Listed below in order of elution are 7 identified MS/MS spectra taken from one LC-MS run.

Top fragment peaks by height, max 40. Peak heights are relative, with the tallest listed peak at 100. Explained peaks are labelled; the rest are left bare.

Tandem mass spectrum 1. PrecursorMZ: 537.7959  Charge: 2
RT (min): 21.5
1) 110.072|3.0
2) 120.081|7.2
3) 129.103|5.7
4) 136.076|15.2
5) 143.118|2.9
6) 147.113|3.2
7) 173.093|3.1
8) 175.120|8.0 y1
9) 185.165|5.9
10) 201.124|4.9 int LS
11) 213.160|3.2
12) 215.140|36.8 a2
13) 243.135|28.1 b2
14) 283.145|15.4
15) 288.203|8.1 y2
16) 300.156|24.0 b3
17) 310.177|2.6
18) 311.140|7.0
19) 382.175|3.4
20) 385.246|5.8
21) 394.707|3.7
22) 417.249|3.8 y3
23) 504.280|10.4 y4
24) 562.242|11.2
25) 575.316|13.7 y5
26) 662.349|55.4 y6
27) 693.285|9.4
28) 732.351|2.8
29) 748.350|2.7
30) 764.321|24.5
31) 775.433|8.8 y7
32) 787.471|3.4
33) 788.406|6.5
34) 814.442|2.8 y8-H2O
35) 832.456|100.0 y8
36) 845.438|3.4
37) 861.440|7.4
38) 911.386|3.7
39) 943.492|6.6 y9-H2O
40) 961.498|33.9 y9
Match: IEGLSASEIR (confidence 99%)
Modified residues: none; Theoretical neutral mass: 1073.5717 Da; Error: +5.2 ppm; Source protein: A-type ATP synthase subunit C (atpC, Q6LYE9); Measured neutral mass: 1073.577 Da

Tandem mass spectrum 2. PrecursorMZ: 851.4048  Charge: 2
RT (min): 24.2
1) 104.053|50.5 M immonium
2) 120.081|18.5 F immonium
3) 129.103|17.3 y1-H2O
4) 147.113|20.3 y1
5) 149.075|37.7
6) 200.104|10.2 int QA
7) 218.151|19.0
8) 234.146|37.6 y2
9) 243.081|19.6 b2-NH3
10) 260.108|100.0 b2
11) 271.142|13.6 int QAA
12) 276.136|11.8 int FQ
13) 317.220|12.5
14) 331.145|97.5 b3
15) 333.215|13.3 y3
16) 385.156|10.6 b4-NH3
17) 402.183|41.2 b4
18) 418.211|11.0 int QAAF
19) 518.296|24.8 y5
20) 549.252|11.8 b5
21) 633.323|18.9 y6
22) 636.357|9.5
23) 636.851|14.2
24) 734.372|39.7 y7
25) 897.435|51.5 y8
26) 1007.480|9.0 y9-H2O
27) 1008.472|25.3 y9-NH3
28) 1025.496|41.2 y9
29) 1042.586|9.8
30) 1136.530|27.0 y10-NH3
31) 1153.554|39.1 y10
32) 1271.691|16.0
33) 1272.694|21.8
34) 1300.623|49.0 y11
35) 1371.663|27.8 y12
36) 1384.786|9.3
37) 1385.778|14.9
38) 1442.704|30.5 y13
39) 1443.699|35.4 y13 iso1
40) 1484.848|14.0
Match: MQAAFQQYTDNAVSK (confidence 99%)
Modified residues: none; Theoretical neutral mass: 1700.7828 Da; Error: +7.2 ppm; Source protein: Vitamin B12-dependent ribonucleotide reductase (DVU_3379, Q725P5); Measured neutral mass: 1700.795 Da

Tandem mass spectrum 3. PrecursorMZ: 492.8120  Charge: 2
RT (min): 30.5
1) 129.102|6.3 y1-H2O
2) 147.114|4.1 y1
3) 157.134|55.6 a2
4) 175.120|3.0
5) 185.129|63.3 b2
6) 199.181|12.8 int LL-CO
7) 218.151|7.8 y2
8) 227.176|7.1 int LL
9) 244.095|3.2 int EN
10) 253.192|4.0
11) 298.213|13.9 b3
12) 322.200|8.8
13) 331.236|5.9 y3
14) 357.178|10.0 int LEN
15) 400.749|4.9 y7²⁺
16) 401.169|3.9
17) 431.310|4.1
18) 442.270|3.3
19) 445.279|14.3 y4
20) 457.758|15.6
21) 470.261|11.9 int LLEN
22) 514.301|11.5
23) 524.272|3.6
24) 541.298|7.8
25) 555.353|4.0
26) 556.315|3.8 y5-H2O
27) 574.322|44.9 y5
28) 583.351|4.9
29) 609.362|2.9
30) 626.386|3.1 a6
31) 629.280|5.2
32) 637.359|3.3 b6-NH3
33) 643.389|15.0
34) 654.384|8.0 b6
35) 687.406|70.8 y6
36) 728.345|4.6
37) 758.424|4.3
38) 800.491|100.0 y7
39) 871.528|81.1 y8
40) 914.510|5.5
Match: IALLENLAK (confidence 99%)
Modified residues: none; Theoretical neutral mass: 983.6015 Da; Error: +8.0 ppm; Source protein: Glycolate oxidase iron-sulfur subunit (DVU_3028, Q726S8); Measured neutral mass: 983.609 Da
Likely interfering peptide: VGDEVEVVILGVDPDKKR, 4+, precursor 492.53. Ions: y1 175.120, b4 401.169, y3 431.310, b6 629.280, y5 643.389, b7 728.345, y6 758.424, y8 914.510

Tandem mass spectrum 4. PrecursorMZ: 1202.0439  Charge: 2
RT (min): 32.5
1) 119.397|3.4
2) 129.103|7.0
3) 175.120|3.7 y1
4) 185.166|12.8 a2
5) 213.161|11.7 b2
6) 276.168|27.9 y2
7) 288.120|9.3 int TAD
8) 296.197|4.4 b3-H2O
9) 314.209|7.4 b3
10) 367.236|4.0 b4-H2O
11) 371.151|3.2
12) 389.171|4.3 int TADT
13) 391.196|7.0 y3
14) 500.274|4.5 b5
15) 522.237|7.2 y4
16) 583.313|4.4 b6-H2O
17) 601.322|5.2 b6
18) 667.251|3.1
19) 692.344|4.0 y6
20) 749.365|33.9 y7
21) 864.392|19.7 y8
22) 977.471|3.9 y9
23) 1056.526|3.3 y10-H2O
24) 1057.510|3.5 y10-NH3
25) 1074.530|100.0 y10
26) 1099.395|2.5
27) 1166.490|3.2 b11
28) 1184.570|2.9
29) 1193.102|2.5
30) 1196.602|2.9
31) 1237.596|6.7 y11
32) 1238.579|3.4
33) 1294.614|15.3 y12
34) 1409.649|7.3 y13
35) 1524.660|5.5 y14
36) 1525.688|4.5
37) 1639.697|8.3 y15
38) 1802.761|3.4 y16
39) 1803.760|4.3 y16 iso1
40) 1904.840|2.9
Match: IVTADTYDDDGYPIDGGLMDTR (confidence 99%)
Modified residues: none; Theoretical neutral mass: 2402.0584 Da; Error: +6.2 ppm; Source protein: DNA-directed RNA polymerase subunit Rpo1N (rpoA1, Q6LXI8); Measured neutral mass: 2402.073 Da

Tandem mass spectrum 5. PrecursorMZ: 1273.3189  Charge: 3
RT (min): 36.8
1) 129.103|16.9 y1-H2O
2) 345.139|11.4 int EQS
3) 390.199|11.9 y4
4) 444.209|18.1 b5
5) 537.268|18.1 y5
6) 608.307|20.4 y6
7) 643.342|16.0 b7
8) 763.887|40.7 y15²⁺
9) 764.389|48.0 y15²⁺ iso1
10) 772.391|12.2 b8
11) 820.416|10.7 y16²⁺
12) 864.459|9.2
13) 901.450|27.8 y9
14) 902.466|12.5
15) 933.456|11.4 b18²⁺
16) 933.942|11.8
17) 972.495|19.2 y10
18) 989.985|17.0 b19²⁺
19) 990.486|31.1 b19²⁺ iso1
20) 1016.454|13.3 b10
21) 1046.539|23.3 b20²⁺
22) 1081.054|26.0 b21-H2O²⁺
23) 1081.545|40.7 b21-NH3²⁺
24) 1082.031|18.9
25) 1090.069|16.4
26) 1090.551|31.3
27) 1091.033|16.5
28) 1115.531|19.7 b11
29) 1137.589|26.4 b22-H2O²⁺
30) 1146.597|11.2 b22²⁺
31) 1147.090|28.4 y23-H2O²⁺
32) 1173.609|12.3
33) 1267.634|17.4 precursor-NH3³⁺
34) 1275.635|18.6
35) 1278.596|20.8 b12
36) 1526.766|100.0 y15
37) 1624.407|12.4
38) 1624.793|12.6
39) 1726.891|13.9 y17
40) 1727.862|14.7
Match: VSDAAKAEEDVYKTGDSVLISIPEQSIAGHVAFGEGK (confidence 90%)
Modified residues: none; Theoretical neutral mass: 3816.9058 Da; Error: +7.6 ppm; Source protein: Small ribosomal subunit protein eS4 (rps4e, P62428); Measured neutral mass: 3816.935 Da

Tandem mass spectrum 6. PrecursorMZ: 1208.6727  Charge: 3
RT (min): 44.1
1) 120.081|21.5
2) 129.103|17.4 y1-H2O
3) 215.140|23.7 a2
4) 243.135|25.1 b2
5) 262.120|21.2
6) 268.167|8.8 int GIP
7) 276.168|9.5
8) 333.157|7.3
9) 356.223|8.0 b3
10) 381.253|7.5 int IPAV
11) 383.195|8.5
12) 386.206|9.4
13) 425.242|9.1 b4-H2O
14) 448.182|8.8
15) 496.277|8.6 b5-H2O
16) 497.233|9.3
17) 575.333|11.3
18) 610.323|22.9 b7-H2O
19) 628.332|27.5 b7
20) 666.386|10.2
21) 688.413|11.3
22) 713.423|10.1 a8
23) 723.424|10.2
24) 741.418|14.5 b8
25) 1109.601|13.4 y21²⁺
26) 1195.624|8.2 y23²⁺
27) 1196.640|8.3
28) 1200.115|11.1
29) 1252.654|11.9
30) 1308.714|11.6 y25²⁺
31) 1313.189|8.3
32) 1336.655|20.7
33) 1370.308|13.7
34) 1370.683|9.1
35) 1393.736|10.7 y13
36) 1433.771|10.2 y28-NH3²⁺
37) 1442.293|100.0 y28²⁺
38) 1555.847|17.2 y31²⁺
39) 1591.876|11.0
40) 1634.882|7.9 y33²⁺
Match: EILSAGGIPAVIIGDAPGIKDKDAMAEEGLGYVLIK (confidence 90%)
Modified residues: none; Theoretical neutral mass: 3622.9532 Da; Error: +11.9 ppm; Source protein: F420-dependent methylenetetrahydromethanopterin dehydrogenase (mtd, Q6M099); Measured neutral mass: 3622.996 Da

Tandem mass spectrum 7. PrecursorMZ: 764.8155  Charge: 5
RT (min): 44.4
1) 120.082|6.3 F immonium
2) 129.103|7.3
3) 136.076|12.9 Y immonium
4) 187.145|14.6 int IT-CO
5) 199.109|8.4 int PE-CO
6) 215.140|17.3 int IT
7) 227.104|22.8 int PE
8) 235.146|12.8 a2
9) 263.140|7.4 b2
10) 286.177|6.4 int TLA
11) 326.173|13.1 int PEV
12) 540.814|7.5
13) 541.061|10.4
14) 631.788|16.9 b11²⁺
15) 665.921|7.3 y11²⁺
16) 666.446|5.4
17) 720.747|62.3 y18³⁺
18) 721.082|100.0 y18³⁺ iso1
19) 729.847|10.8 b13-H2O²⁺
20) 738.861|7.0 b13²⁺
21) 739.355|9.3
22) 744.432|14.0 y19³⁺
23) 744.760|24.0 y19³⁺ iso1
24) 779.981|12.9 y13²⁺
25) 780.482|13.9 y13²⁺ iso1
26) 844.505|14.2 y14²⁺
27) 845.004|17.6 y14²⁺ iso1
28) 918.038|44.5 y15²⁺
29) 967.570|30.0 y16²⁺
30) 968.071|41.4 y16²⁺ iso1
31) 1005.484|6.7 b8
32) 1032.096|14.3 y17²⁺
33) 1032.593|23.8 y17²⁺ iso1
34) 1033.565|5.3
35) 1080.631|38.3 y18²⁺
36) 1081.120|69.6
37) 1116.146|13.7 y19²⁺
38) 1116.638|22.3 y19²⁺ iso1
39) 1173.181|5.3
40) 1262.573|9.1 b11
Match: VYDQNKQEAGEITLAPEVFEVEVRPEILHLVVR (confidence 90%)
Modified residues: none; Theoretical neutral mass: 3819.0207 Da; Error: +5.3 ppm; Source protein: Large ribosomal subunit protein uL4 (rplD, Q72CH9); Measured neutral mass: 3819.041 Da

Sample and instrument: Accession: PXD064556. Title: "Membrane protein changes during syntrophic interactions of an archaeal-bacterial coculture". Species listed for the study: Nitratidesulfovibrio vulgaris str. Hildenborough and Methanococcus maripaludis S2. Stationary-phase cells pelleted, washed, sonicated in Tris; 100 µg protein reduced, alkylated and trypsin-digested by protein aggregation capture; peptides analysed by EASY nanoLC1000 with Orbitrap Exploris 480 MS/MS, label-free. Digestion protease: trypsin. Run on Orbitrap Exploris 480, fragmented with HCD.